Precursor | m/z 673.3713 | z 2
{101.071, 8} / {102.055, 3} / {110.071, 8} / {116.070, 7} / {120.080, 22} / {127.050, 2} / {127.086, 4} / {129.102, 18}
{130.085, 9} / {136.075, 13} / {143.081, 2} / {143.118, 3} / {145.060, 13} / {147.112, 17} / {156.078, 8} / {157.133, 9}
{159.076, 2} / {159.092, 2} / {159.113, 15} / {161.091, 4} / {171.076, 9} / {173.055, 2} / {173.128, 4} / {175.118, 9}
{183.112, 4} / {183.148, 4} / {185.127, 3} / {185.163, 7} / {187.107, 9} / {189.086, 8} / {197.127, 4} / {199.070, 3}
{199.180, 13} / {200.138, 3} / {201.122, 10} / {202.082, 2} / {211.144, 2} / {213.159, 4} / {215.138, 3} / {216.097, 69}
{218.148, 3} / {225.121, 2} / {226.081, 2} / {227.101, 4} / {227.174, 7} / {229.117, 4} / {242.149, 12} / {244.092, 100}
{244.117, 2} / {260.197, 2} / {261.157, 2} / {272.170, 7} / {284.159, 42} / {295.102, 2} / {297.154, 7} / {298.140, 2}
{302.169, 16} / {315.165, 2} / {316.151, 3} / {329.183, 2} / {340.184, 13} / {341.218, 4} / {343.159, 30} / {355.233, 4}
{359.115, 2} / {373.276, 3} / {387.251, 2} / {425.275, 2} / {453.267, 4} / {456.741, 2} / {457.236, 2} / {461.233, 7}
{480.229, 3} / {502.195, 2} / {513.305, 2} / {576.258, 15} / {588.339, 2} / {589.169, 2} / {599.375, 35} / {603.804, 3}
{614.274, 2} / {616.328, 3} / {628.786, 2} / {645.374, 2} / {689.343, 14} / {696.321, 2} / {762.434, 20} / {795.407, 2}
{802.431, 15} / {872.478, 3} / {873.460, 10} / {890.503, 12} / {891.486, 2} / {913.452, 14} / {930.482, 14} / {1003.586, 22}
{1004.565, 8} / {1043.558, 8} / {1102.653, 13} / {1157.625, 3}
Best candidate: D[+57.0215]AVLQYPELIK (confidence 0.55); alternatively [+57.0215]-DAVLQYPELIK (confidence 0.35)
Protein match: Glutamate dehydrogenase 2 (glud2, Q54VI3)
Assignments (first sequence): 101.07: imm Q; 102.06: imm E; 129.10: y1-H2O; 130.09: y1-NH3; 136.08: imm Y; 145.06: a1; 147.11: y1; 185.16: int(VL-CO); 199.18: int(LI-CO); 213.16: int(VL); 216.10: a2; 226.08: b2-H2O; 227.10: int(PE); 227.17: int(LI); 242.15: int(LQ); 244.09: b2; 260.20: y2; 315.17: a3; 340.18: int(PEL); 341.22: int(VLQ); 343.16: b3; 373.28: y3; 453.27: int(PELI); 599.38: y5; 762.43: y6; 872.48: y7-H2O; 873.46: y7-NH3; 890.50: y7; 1003.59: y8; 1102.65: y9

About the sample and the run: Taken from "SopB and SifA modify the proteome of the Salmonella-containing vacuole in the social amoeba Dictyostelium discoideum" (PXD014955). Organisms in this study: Dictyostelium discoideum and Salmonella enterica subsp. enterica serovar Typhimurium str. 14028S. Proteolysis was carried out with trypsin. The mass spectrometer used was Q Exactive, with HCD as the fragmentation method.